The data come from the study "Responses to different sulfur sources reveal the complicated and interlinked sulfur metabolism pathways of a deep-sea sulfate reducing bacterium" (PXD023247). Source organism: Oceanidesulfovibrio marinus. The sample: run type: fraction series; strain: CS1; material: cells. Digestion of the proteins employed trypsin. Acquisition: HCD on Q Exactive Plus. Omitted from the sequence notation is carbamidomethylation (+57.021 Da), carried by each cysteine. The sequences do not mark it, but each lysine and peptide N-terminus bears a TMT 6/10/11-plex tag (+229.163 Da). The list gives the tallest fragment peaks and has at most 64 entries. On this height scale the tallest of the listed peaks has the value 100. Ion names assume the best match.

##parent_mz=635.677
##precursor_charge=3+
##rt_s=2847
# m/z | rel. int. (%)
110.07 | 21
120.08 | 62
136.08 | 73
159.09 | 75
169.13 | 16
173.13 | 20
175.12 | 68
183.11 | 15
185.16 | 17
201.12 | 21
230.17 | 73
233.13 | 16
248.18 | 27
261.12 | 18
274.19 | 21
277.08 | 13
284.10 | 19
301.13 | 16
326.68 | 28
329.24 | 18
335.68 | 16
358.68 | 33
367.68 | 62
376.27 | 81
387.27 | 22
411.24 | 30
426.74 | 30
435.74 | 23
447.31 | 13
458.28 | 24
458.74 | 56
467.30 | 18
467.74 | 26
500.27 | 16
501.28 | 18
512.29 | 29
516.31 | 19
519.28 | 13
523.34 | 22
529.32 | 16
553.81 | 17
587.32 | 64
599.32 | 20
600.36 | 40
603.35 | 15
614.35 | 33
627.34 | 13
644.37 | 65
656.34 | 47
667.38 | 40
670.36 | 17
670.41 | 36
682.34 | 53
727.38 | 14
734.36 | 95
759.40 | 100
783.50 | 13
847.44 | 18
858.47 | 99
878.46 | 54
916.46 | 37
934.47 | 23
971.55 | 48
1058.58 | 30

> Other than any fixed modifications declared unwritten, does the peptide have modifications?
Yes, list oxidation on M4.

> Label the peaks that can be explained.
175.12 -> y1; 274.19 -> y2; 387.27 -> y3; 516.31 -> y4; 644.37 -> y5; 759.40 -> y6; 858.47 -> y7; 971.55 -> y8; 1058.58 -> y9; 329.24 -> b1; 458.28 -> b2; 587.32 -> b3; 734.36 -> b4; 847.44 -> b5; 934.47 -> b6; 627.34 -> y5-NH3; 670.36 -> b4-CH4SO; 916.46 -> b6-H2O; 230.17 -> intact tag

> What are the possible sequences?
VEEM(+15.99)LSLVDQELVR
Probability correct: 0.99

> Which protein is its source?
Cell division protein FtsA (ftsA, A0A6P1ZMZ6), residues 297 to 310.

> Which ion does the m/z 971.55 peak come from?
Ion: y8. m/z: 971.55. Corresponds to the last 8 residues (LVDQELVR), charge 1+.

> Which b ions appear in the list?
b1, b2, b3, b4, b5 and b6.